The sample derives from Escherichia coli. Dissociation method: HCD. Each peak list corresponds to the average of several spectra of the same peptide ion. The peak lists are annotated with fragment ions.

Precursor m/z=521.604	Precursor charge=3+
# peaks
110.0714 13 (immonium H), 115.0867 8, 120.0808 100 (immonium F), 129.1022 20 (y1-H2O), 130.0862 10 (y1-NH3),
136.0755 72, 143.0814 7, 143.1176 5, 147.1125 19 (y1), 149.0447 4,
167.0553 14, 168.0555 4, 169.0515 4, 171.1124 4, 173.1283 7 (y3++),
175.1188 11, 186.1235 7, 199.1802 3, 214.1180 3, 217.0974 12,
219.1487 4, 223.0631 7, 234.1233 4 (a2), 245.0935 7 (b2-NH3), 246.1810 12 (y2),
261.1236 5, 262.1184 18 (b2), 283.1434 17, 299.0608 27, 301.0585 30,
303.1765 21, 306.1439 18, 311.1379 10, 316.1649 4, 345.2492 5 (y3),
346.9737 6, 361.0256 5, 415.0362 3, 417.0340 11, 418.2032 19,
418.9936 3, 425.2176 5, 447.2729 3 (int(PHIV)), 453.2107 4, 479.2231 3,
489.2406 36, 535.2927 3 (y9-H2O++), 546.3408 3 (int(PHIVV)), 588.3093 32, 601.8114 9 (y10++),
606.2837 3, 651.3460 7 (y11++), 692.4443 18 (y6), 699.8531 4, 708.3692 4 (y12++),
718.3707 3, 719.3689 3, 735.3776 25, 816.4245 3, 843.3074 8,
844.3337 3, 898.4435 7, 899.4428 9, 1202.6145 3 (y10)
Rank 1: FNVDEEHPHIVVK
Reliability: 0.99
Modifications: none; Chemical formula: C71H107N19O21; Calculated mass: 1561.7889 Da; Intensity explained: 35%